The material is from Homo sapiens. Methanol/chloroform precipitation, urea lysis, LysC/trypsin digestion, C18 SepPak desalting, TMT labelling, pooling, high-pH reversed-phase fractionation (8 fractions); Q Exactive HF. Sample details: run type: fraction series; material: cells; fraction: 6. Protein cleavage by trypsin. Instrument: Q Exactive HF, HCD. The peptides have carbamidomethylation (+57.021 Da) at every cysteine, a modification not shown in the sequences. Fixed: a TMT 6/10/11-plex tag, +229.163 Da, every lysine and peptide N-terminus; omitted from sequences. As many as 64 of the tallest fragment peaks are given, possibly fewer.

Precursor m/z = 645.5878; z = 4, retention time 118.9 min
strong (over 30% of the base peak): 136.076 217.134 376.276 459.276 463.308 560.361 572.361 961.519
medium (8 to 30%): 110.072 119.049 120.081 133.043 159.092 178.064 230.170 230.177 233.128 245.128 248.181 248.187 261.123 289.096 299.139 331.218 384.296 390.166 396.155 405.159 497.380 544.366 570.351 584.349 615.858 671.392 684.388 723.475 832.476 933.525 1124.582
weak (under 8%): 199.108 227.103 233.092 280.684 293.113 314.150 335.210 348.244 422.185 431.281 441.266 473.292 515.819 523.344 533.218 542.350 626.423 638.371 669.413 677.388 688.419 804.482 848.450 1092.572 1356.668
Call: TQLPYEYYSLPFCQPSK 99%
PTMs: only the fixed ones
Theoretical neutral mass: 2578.3183 Da
Explained intensity: 77%
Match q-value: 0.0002
Source protein: Transmembrane 9 superfamily member 4 (TM9SF4, Q92544)
Residues: 52-68
Measured neutral mass: 2578.322 Da
Explained peaks: 376.276 y1, 463.308 y2, 560.361 y3, 280.684 y3^2+, 688.419 y4, 848.450 y5, 1092.572 y7, 331.218 b1, 459.276 b2, 572.361 b3, 669.413 b4, 832.476 b5, 961.519 b6, 1124.582 b7, 542.350 y3-18, 671.392 y4-17, 441.266 b2-18, 1356.668 b9-18, 431.281 a2, 544.366 a3, 804.482 a5, 933.525 a6, 217.134 internal PF-28, 233.128 internal PY-28, 245.128 internal PF, 261.123 internal PY, 289.096 internal CQ, 293.113 internal YE, 390.166 internal PYE, 405.159 internal PFC, 533.218 internal PFCQ, 120.081 Imm-F, 133.043 Imm-C(cam), 136.076 Imm-Y, 230.170 whole tag